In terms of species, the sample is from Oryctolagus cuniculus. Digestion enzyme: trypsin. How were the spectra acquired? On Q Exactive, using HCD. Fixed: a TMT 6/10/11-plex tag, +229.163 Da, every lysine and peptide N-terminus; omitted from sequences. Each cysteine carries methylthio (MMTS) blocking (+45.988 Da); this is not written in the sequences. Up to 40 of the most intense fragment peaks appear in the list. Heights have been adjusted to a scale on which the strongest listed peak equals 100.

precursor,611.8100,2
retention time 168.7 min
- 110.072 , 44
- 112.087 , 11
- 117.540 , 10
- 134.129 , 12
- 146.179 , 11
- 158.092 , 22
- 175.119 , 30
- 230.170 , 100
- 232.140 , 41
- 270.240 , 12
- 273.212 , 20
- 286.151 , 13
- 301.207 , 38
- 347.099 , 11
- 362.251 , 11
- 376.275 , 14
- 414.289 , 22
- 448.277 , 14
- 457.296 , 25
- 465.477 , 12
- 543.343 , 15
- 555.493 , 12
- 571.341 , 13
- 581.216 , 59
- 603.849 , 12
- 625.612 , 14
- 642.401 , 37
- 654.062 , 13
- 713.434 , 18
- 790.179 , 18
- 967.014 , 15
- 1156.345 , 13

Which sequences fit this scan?
1. ALLDACEGR, probability 99%

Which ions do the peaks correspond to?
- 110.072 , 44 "n/a"
- 112.087 , 11 "imm. R-NH3"
- 117.540 , 10 "n/a"
- 134.129 , 12 "n/a"
- 146.179 , 11 "n/a"
- 158.092 , 22 "y1-NH3"
- 175.119 , 30 "y1"
- 230.170 , 100 "intact tag"
- 232.140 , 41 "y2"
- 270.240 , 12 "n/a"
- 273.212 , 20 "a1"
- 286.151 , 13 "n/a"
- 301.207 , 38 "b1"
- 347.099 , 11 "n/a"
- 362.251 , 11 "n/a"
- 376.275 , 14 "n/a"
- 414.289 , 22 "b2"
- 448.277 , 14 "n/a"
- 457.296 , 25 "n/a"
- 465.477 , 12 "n/a"
- 543.343 , 15 "n/a"
- 555.493 , 12 "n/a"
- 571.341 , 13 "n/a"
- 581.216 , 59 "y5"
- 603.849 , 12 "n/a"
- 625.612 , 14 "n/a"
- 642.401 , 37 "b4"
- 654.062 , 13 "n/a"
- 713.434 , 18 "b5"
- 790.179 , 18 "n/a"
- 967.014 , 15 "n/a"
- 1156.345 , 13 "n/a"

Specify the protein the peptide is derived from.
Spectrin beta, non-erythrocytic 1 (A0A5F9C4N0), residues 225 to 233.